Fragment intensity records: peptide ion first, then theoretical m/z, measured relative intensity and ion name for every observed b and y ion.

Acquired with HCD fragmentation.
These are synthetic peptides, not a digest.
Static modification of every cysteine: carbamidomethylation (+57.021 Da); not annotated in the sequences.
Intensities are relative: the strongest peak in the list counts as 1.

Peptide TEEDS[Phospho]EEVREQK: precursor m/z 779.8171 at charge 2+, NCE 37
[231.098:1.00] b2
[659.383:0.38] y5
[560.315:0.34] y4
[788.426:0.33] y6
[1084.467:0.22] y8
[147.113:0.15] y1
[917.469:0.15] y7
[360.140:0.13] b3
[275.171:0.09] y2

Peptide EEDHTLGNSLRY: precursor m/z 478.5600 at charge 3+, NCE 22
[538.298:1.00] y4
[709.363:0.73] y6
[451.266:0.59] y3
[652.341:0.46] y5
[338.182:0.37] y2
[269.653:0.21] y4(2+)
[588.294:0.20] y10(2+)
[326.674:0.19] y5(2+)
[652.815:0.09] y11(2+)
[782.332:0.09] b7
[182.081:0.08] y1
[612.226:0.07] b5
[355.185:0.06] y6(2+)
[725.310:0.04] b6
[259.092:0.03] b2
[363.159:0.03] b6(2+)
[448.691:0.03] b8(2+)
[492.207:0.03] b9(2+)
[511.178:0.03] b4
[896.374:0.03] b8
[226.137:0.02] y3(2+)
[306.617:0.02] b5(2+)
[411.727:0.02] y7(2+)
[462.251:0.02] y8(2+)
[530.780:0.02] y9(2+)
[626.799:0.02] b11(2+)
[822.447:0.02] y7
[391.669:0.01] b7(2+)
[923.495:0.01] y8

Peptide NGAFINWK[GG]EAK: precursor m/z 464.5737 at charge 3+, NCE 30
[889.453:1.00] y6
[589.330:0.91] y4
[775.410:0.72] y5
[218.150:0.50] y2
[243.109:0.49] b3
[147.113:0.48] y1
[347.193:0.48] y3
[172.072:0.33] b2
[445.230:0.28] y6(2+)
[575.306:0.27] y8(2+)
[388.208:0.24] y5(2+)
[501.772:0.20] y7(2+)
[390.177:0.19] b4
[1002.537:0.19] y7
[639.336:0.10] y10(2+)
[503.261:0.04] b5
[295.169:0.03] y4(2+)

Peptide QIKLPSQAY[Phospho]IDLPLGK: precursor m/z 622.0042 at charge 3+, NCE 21
[642.382:1.00] y6
[535.270:0.96] y9(2+)
[811.931:0.92] y14(2+)
[755.466:0.81] y7
[414.271:0.65] y4
[998.496:0.65] y8
[691.342:0.63] y12(2+)
[555.273:0.43] b9(2+)
[1069.533:0.43] y9
[527.355:0.38] y5
[599.299:0.31] y10(2+)
[669.329:0.29] b11(2+)
[747.884:0.21] y13(2+)
[204.134:0.20] y2
[795.472:0.11] b7
[433.758:0.10] b8(2+)
[147.113:0.09] y1
[499.752:0.09] y8(2+)
[242.150:0.08] b2
[378.237:0.07] y7(2+)
[398.240:0.07] b7(2+)

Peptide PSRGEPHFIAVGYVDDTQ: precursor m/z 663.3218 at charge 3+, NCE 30
[624.828:1.00] b12(2+)
[546.783:0.75] b10(2+)
[706.359:0.74] b13(2+)
[147.076:0.50] y1
[454.722:0.50] b8(2+)
[511.264:0.40] b9(2+)
[596.317:0.35] b11(2+)
[870.921:0.26] b16(2+)
[381.188:0.25] b7(2+)
[755.894:0.24] b14(2+)
[527.257:0.22] b5
[813.407:0.21] b15(2+)
[248.124:0.20] y2
[761.369:0.10] b7
[1021.521:0.08] b9
[921.444:0.07] b17(2+)
[908.437:0.06] b8
[1092.558:0.05] b10
[1191.627:0.04] b11
[185.092:0.02] b2
[478.178:0.02] y4
[624.310:0.02] b6
[1248.648:0.02] b12
[341.193:0.01] b3
[363.151:0.01] y3

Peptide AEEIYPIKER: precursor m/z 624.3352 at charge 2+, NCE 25
[642.393:1.00] y5
[805.457:0.71] y6
[330.130:0.54] b3
[524.295:0.42] y8(2+)
[201.087:0.31] b2
[443.214:0.26] b4
[918.541:0.19] y7
[1047.583:0.19] y8
[588.817:0.13] y9(2+)
[403.232:0.10] y6(2+)
[459.774:0.10] y7(2+)
[606.277:0.09] b5
[175.119:0.08] y1
[321.700:0.05] y5(2+)
[432.257:0.04] y3
[1073.551:0.03] b9
[304.162:0.02] y2
[545.341:0.02] y4